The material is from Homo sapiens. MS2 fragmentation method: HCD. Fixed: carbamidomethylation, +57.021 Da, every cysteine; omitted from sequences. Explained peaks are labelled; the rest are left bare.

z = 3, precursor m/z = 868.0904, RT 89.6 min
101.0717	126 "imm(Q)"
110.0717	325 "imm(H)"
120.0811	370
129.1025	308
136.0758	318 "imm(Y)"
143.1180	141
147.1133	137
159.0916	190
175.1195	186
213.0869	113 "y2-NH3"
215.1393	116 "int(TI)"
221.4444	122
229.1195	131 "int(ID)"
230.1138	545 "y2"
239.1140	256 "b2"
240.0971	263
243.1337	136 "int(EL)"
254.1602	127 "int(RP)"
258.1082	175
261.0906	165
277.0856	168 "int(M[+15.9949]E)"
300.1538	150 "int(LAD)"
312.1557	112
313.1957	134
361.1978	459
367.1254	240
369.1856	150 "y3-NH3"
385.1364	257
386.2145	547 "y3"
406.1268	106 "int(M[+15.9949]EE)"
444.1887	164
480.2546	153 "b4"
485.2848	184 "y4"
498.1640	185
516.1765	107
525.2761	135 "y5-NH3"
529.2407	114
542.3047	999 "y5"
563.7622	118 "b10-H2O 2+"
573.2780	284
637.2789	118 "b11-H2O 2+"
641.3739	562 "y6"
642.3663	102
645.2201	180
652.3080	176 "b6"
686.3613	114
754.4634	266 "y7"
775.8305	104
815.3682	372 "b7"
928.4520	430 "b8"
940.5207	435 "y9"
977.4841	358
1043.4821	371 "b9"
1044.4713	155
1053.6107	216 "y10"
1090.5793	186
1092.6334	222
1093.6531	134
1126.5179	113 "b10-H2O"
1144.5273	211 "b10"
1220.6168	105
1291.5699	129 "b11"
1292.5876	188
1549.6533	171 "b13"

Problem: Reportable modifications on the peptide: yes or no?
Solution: Yes. Present: oxidation on M11.

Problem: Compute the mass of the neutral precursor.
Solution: 2601.249 Da, where the mass equals 3 times (m/z − 1.00728).

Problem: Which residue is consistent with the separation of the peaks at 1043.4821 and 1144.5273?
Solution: The spacing comes out at 101.0452. That corresponds to threonine (T), residue mass 101.0477.

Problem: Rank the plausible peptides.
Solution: HTIQGDYIDTM[+15.9949]EELADLVGVRPN
Confidence: 99%

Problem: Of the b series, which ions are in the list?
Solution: b2, b4, b6, b7, b8, b9, b10, b11 and b13.

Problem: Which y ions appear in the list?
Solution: y2, y3, y4, y5, y6, y7, y9 and y10.

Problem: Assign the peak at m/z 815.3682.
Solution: At m/z 815.3682: b7, corresponding to the first 7 residues (HTIQGDY), charge 1+.

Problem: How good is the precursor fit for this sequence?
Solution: By calculation the m/z is 868.0866, which means an error of +4.3 ppm.